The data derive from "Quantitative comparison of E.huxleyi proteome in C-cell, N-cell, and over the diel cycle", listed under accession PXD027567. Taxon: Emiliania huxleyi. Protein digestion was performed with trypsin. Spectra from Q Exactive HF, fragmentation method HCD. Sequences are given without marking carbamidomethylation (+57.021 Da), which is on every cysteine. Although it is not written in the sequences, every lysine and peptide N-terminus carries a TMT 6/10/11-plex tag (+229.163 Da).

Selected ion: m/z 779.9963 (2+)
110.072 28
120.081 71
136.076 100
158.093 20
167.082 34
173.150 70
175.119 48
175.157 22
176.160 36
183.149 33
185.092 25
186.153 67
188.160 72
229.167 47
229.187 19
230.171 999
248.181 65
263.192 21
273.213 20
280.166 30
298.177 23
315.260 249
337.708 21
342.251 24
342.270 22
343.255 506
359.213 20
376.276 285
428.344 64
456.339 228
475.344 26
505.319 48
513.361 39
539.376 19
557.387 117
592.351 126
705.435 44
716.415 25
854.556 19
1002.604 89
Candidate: LITPSIISEK, secure
Modified residues: only the fixed ones | Precursor mass error: +2.1 ppm | Explained intensity: 76% | Species: Emiliania huxleyi | Residues whose order the peaks leave open: P4-I6
Assigned peaks: 167.082 is PS-H2O internal; 185.092 is PS internal; 230.171 is intact tag; 280.166 is PSI-H2O internal; 298.177 is PSI internal; 315.260 is a1; 343.255 is b1; 376.276 is y1; 428.344 is a2; 456.339 is b2; 505.319 is y2; 539.376 is b3-H2O; 557.387 is b3; 592.351 is y3; 705.435 is y4; 854.556 is b6; 1002.604 is y7